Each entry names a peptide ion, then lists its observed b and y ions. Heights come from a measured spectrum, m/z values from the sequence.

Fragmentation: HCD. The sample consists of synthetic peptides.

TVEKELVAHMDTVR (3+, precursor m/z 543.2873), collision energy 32
175.119 428 y(1)
201.123 632 b(2)
375.235 326 y(3)
379.684 550 y(6)²⁺
415.203 245 y(7)²⁺
464.737 122 y(8)²⁺
490.262 469 y(4)
504.280 143 b(9)²⁺
521.279 224 y(9)²⁺
585.800 367 y(10)²⁺
587.304 61 b(5)
621.302 856 y(5)
649.848 530 y(11)²⁺
700.388 122 b(6)
714.369 999 y(12)²⁺
727.371 41 b(13)²⁺
758.361 571 y(6)
763.903 61 y(13)²⁺
799.456 41 b(7)
829.398 775 y(7)
870.493 163 b(8)
928.467 367 y(8)
1041.551 204 y(9)
1170.594 122 y(10)

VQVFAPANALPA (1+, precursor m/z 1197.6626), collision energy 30
187.108 170 y(2)
228.134 999 b(2)
327.203 679 b(3)
474.271 180 b(4)
545.308 589 b(5)
642.361 70 b(6)
653.362 290 y(7)
713.398 120 b(7)
827.441 100 b(8)
898.478 629 b(9)
1011.562 160 b(10)

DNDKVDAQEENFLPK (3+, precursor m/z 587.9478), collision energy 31
147.113 100 y(1)
230.077 110 b(2)
244.166 999 y(2)
344.151 40 b(6)²⁺
345.104 50 b(3)
357.250 170 y(3)
379.669 70 b(7)²⁺
443.699 20 b(8)²⁺
473.199 40 b(4)
504.318 60 y(4)
508.220 20 b(9)²⁺
572.267 120 b(5)
572.741 10 b(10)²⁺
618.361 170 y(5)
629.763 10 b(11)²⁺
687.294 230 b(6)
703.297 60 b(12)²⁺
709.370 20 y(12)²⁺
747.404 290 y(6)
758.332 210 b(7)
766.883 40 y(13)²⁺
876.446 390 y(7)
886.390 70 b(8)
1004.505 30 y(8)
1015.433 30 b(9)
1075.542 10 y(9)
1144.475 10 b(10)
1190.569 20 y(10)
1258.518 20 b(11)

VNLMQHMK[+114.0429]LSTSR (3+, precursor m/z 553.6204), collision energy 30
175.119 50 y(1)
214.119 380 b(2)
262.151 20 y(2)
327.203 80 b(3)
363.199 50 y(3)
450.231 170 y(4)
468.750 50 y(7)²⁺
537.280 330 y(8)²⁺
563.315 190 y(5)
601.309 170 y(9)²⁺
666.829 639 y(10)²⁺
699.355 30 b(11)²⁺
723.361 999 b(6)
780.393 679 y(12)²⁺
805.453 110 y(6)
936.493 150 y(7)
1073.552 100 y(8)
1201.611 30 y(9)

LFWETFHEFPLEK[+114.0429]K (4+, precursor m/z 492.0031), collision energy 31
147.113 150 y(1)
261.160 529 b(2)
364.719 529 y(5)²⁺
389.251 529 y(2)
438.253 40 y(6)²⁺
447.239 40 b(3)
518.293 649 y(3)
545.753 150 b(8)²⁺
568.951 60 y(12)³⁺
571.304 350 y(8)²⁺
619.287 60 b(9)²⁺
631.377 320 y(4)
644.838 150 y(9)²⁺
695.362 350 y(10)²⁺
728.430 999 y(5)
759.883 959 y(11)²⁺
824.398 270 b(6)
852.923 290 y(12)²⁺
875.499 240 y(6)
1004.541 150 y(7)
1090.499 120 b(8)
1141.600 50 y(8)
1237.568 90 b(9)

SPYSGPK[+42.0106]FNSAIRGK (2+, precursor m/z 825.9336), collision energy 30
147.113 50 y(1)
185.092 420 b(2)
204.134 50 y(2)
348.155 390 b(3)
360.235 190 y(3)
435.187 250 b(4)
473.319 100 y(4)
492.209 140 b(5)
531.806 20 y(9)²⁺
544.357 110 y(5)
580.333 509 y(10)²⁺
608.844 490 y(11)²⁺
631.389 150 y(6)
652.359 739 y(12)²⁺
724.370 90 b(13)²⁺
733.891 519 y(13)²⁺
745.432 370 y(7)
752.881 20 b(14)²⁺
759.367 80 b(7)
782.418 569 y(14)²⁺
892.500 500 y(8)
906.436 60 b(8)
1020.479 20 b(9)
1062.605 90 y(9)
1159.658 759 y(10)
1216.680 999 y(11)
1291.632 20 b(12)
1303.712 879 y(12)
1466.775 380 y(13)

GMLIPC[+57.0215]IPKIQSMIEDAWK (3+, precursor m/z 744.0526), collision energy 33
147.113 110 y(1)
189.069 470 b(2)
302.153 999 b(3)
333.192 100 y(2)
404.229 100 y(3)
415.237 50 b(4)
519.256 70 y(4)
648.299 60 y(5)
723.376 310 y(12)²⁺
761.383 60 y(6)
779.919 80 y(13)²⁺
859.934 80 y(14)²⁺
892.423 40 y(7)
908.460 789 y(15)²⁺
965.002 40 y(16)²⁺
979.455 120 y(8)
1021.544 10 y(17)²⁺
1042.522 80 b(18)²⁺
1107.514 100 y(9)
1220.598 100 y(10)
1348.693 10 y(11)
1445.746 360 y(12)
1558.830 10 y(13)

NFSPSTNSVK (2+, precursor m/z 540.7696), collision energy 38
147.113 280 y(1)
246.181 110 y(2)
262.119 979 b(2)
333.213 390 y(3)
349.151 230 b(3)
366.698 290 y(7)²⁺
410.214 20 y(8)²⁺
447.256 170 y(4)
533.235 20 b(5)
548.304 220 y(5)
635.336 380 y(6)
732.389 999 y(7)
819.421 699 y(8)
966.489 30 y(9)

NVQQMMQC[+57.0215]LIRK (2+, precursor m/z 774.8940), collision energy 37
147.113 61 y(1)
214.119 430 b(2)
303.214 323 y(2)
342.177 323 b(3)
416.298 123 y(3)
470.236 123 b(4)
474.760 31 y(7)²⁺
529.382 138 y(4)
540.280 31 y(8)²⁺
601.276 61 b(5)
604.309 15 y(9)²⁺
668.338 31 y(10)²⁺
689.413 400 y(5)
732.317 31 b(6)
817.471 461 y(6)
948.512 738 y(7)
1079.552 999 y(8)
1207.611 799 y(9)
1335.669 538 y(10)

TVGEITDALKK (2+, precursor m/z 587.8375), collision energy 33
147.113 52 y(1)
201.123 362 b(2)
258.145 86 b(3)
275.208 121 y(2)
387.187 69 b(4)
388.292 69 y(3)
394.747 34 y(7)²⁺
459.329 121 y(4)
487.779 103 y(9)²⁺
537.314 52 y(10)²⁺
574.356 69 y(5)
675.404 258 y(6)
788.488 207 y(7)
917.530 69 y(8)
974.552 999 y(9)
1073.620 17 y(10)

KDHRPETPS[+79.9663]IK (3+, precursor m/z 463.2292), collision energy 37
147.113 999 y(1)
244.129 204 b(2)
260.197 122 y(2)
432.720 163 b(7)²⁺
481.246 61 b(8)²⁺
537.289 143 b(4)
763.385 61 b(6)
864.432 61 b(7)

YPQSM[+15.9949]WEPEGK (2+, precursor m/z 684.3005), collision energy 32
147.113 80 y(1)
204.134 509 y(2)
261.123 150 b(2)
333.177 60 y(3)
389.182 100 b(3)
430.230 989 y(4)
476.214 50 b(4)
554.242 30 y(9)²⁺
559.272 110 y(5)
602.769 999 y(10)²⁺
623.249 60 b(5)
745.352 160 y(6)
809.329 60 b(6)
892.387 90 y(7)
938.371 170 b(7)
979.419 330 y(8)
1107.478 140 y(9)
1164.467 50 b(9)
1204.530 40 y(10)

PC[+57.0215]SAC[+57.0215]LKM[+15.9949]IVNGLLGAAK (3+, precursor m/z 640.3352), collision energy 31
147.113 310 y(1)
218.150 230 y(2)
258.091 669 b(2)
289.187 90 y(3)
345.123 150 b(3)
346.208 370 y(4)
409.188 20 b(7)²⁺
416.160 150 b(4)
459.293 240 y(5)
482.706 250 b(8)²⁺
539.248 220 b(9)²⁺
551.818 60 y(11)²⁺
572.377 90 y(6)
576.190 220 b(5)
588.782 100 b(10)²⁺
615.866 130 y(12)²⁺
629.398 440 y(7)
645.804 30 b(11)²⁺
672.408 30 y(13)²⁺
674.315 60 b(12)²⁺
689.275 370 b(6)
743.441 999 y(8)
752.423 110 y(14)²⁺
787.399 30 b(14)²⁺
787.941 100 y(15)²⁺
817.370 480 b(7)
831.458 629 y(16)²⁺
842.509 689 y(9)
911.473 470 y(17)²⁺
955.594 390 y(10)
964.405 70 b(8)
1077.489 30 b(9)
1102.629 200 y(11)
1230.724 60 y(12)